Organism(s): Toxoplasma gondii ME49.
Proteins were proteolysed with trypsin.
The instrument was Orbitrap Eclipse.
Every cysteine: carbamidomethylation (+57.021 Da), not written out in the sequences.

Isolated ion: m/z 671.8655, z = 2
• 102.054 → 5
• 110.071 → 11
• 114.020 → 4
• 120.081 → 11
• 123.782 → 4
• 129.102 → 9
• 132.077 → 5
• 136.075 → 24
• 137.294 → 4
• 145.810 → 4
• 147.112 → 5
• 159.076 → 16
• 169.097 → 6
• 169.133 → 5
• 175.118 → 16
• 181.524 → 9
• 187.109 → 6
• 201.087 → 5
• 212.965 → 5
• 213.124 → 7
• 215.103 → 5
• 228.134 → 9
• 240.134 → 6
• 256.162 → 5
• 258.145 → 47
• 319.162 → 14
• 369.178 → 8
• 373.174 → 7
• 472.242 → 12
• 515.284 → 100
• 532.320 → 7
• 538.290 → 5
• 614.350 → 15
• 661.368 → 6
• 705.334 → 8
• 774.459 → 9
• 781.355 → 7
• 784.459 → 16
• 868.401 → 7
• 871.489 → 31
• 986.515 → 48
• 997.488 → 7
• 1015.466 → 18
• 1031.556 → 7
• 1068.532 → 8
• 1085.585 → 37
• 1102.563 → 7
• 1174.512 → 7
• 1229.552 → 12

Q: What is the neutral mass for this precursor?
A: That works out to 1341.716 Da: (m/z − 1.00728) × 2.

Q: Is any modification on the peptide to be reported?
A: No, there is none to report.

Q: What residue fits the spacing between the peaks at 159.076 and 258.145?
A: Gap of 99.069 observed, consistent with residue mass 99.068 for valine (V).

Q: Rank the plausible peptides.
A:
- TGVVDSGLVPVGDK (0.99)

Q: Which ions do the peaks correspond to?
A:
  129.102 y1-H2O
  147.112 y1
  159.076 b2
  187.109 VD-CO internal
  215.103 VD internal
  240.134 b3-H2O
  258.145 b3
  319.162 y3
  369.178 PVGD internal
  373.174 DSGL internal
  472.242 b5
  515.284 y5
  614.350 y6
  784.459 y8
  871.489 y9
  986.515 y10
  1085.585 y11